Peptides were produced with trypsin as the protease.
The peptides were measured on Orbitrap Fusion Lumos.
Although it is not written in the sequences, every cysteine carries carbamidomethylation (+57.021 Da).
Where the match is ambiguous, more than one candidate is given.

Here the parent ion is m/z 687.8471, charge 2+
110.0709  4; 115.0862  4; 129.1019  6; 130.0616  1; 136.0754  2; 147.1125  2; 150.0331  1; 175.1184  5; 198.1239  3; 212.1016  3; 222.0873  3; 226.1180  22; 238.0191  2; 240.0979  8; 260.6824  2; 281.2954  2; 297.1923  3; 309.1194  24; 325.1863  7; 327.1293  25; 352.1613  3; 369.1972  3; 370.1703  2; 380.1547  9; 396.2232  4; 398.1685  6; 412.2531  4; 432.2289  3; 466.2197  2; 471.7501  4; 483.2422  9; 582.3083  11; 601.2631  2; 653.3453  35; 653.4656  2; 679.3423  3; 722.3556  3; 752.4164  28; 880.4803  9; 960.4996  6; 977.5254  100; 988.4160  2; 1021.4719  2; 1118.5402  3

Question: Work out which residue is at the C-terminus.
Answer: Arginine, i.e. R.

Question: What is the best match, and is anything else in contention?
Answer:
* [-17.0265]-QQSAPQVAVNGHR	high

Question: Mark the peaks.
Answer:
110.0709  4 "H immonium"; 115.0862  4 "n/a"; 129.1019  6 "n/a"; 130.0616  1 "n/a"; 136.0754  2 "n/a"; 147.1125  2 "n/a"; 150.0331  1 "n/a"; 175.1184  5 "y1"; 198.1239  3 "int. PQ-CO"; 212.1016  3 "a2"; 222.0873  3 "b2-H2O"; 226.1180  22 "int. PQ"; 238.0191  2 "n/a"; 240.0979  8 "b2"; 260.6824  2 "n/a"; 281.2954  2 "n/a"; 297.1923  3 "n/a"; 309.1194  24 "b3-H2O"; 325.1863  7 "int. PQV"; 327.1293  25 "b3"; 352.1613  3 "n/a"; 369.1972  3 "y3"; 370.1703  2 "a4"; 380.1547  9 "b4-H2O"; 396.2232  4 "int. APQV"; 398.1685  6 "b4"; 412.2531  4 "n/a"; 432.2289  3 "y8-NH3²⁺"; 466.2197  2 "y4-NH3"; 471.7501  4 "n/a"; 483.2422  9 "y4"; 582.3083  11 "y5"; 601.2631  2 "n/a"; 653.3453  35 "y6"; 653.4656  2 "n/a"; 679.3423  3 "prec-NH3²⁺"; 722.3556  3 "b7"; 752.4164  28 "y7"; 880.4803  9 "y8"; 960.4996  6 "y9-NH3"; 977.5254  100 "y9"; 988.4160  2 "n/a"; 1021.4719  2 "n/a"; 1118.5402  3 "n/a"